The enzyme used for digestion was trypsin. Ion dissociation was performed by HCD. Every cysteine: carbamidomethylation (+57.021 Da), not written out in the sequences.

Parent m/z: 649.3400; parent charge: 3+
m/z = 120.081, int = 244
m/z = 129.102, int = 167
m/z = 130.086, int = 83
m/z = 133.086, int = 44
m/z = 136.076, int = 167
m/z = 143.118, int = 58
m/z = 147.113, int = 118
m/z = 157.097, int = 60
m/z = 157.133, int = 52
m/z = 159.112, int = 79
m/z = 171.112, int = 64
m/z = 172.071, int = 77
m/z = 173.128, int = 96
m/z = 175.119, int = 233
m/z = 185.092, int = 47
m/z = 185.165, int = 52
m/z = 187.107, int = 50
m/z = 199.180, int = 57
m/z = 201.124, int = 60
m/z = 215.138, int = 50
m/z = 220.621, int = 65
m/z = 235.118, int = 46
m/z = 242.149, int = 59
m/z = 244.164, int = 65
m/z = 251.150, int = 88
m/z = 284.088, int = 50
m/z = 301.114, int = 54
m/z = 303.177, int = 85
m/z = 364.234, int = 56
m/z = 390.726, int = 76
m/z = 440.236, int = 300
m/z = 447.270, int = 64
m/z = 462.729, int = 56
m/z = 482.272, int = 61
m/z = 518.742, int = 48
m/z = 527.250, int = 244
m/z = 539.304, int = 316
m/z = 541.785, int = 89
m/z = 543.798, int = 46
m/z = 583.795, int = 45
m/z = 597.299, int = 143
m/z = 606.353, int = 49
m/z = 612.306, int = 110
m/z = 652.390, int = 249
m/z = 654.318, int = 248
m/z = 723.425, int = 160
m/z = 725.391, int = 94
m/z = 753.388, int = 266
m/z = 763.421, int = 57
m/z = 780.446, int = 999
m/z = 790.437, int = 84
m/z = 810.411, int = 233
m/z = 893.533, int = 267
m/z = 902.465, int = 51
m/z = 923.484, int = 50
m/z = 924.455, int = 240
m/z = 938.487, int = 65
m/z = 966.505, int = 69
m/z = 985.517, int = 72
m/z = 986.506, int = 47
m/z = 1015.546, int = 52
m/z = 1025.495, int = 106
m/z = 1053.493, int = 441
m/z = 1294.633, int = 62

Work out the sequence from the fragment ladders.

Neutral mass 1944.998 Da (precursor m/z 649.3400, 3+).

y ions read from the C-terminal end; the starting point is water plus a proton (19.018):
y1 175.119: +156.101 = R
y2 303.177: +128.058 = Q
y3 440.236: +137.059 = H
y4 539.304: +99.068 = V
y5 652.390: +113.086 = L/I
y6 723.425: +71.035 = A
y7 780.446: +57.021 = G
y8 893.533: +113.087 = L/I
Gap between the last y ion and the whole peptide (MH+): 1052.47 = a gap that this step does not resolve

b ions in order from the N-terminus, measured from a proton (1.007):
b? 482.272: +481.265 = a gap that this step does not resolve
b? 597.299: +115.027 = D
b? 654.318: +57.019 = G
b? 753.388: +99.070 = V
b? 810.411: +57.023 = G
b? 924.455: +114.044 = N
b? 1053.493: +129.038 = a mass that would fit E
b? 1294.633: +241.140 = possibly L/I + Q (order not shown)

The steps fix [481.265]DGVGN[129.038]LGALVHQR, where a mass stands for residues that they leave open. L = Leu or Ile.

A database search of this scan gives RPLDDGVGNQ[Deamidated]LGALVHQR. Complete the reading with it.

481.265: RPLD, 481.265 by calculation
129.038: Q[Deamidated], 129.043 by calculation
The peptide's calculated mass is 1945.013 Da.

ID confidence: secure, 99%
Assignments:
mz,ion
129.102,internal GV-CO
143.118,internal LG-CO
157.097,internal GV
171.112,internal LG
172.071,internal GN
175.119,y_1
220.621,y_3²⁺
242.149,internal LGA
301.114,internal GNQ[Deamidated]
303.177,y_2
390.726,y_7²⁺
440.236,y_3
447.270,y_8²⁺
462.729,b_9²⁺
482.272,b_4
518.742,b_10-NH3²⁺
527.250,b_10²⁺
539.304,y_4
583.795,b_11²⁺
597.299,b_5
612.306,b_12²⁺
652.390,y_5
654.318,b_6
723.425,y_6
725.391,a_7
753.388,b_7
763.421,y_7-NH3
780.446,y_7
810.411,b_8
893.533,y_8
924.455,b_9
1025.495,a_10
1053.493,b_10
1294.633,b_13